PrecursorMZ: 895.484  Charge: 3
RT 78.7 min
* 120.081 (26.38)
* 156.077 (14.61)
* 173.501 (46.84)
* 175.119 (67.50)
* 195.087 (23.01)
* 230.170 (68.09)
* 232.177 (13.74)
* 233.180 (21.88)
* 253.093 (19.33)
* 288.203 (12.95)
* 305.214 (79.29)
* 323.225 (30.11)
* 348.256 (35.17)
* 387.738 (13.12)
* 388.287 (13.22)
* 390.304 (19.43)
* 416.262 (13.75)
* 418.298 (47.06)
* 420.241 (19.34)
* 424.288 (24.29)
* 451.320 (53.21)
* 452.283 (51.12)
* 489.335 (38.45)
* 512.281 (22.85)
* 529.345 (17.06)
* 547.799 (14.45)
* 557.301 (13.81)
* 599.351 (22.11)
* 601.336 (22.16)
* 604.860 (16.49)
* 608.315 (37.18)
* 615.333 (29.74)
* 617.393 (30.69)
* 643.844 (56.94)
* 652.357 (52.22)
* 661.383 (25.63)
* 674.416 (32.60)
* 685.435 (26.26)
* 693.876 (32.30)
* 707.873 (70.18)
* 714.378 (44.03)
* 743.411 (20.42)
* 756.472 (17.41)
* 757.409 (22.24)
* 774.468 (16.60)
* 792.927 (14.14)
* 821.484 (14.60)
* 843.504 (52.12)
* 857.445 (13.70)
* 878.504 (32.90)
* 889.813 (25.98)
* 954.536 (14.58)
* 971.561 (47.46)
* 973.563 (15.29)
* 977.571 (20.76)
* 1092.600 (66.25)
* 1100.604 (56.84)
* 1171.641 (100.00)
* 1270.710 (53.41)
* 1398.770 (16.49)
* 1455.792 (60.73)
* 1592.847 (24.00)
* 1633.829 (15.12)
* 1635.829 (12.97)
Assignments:
- 120.08: immonium F
- 175.12: y1
- 195.09: int(HG)
- 253.09: int(DH)
- 288.20: y2
- 305.21: whole tag
- 390.30: a1
- 416.26: y3
- 418.30: b1
- 489.34: b2
- 529.35: y4
- 615.33: b9++
- 617.39: b3
- 643.84: b10++
- 674.42: b4
- 685.44: y6
- 707.87: b11++
- 756.47: y7
- 757.41: b12++
- 792.93: b13++
- 821.48: b5
- 843.50: y8
- 857.45: b14++
- 878.50: b6
- 889.81: parent-NH3+++
- 954.54: y9-NH3
- 971.56: y9
- 977.57: b7
- 1092.60: b8
- 1100.60: y10
- 1171.64: y11
- 1270.71: y12
- 1398.77: y13
- 1455.79: y14
- 1592.85: y15
Top hit: [TMTpro]-LAQGFGVDHGQVAEQSAGVLQLR
Confidence: 0.99
Modifications: a TMTpro tag on the N-terminus
Share of listed intensity explained: 62%
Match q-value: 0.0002
Order not shown by the fragments: G18-V19

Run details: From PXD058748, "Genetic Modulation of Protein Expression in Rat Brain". The biological source of the sample is Rattus norvegicus. Experimental condition: material: whole brain. The sample was digested using trypsin. Fragmentation: HCD; instrument: Orbitrap Fusion.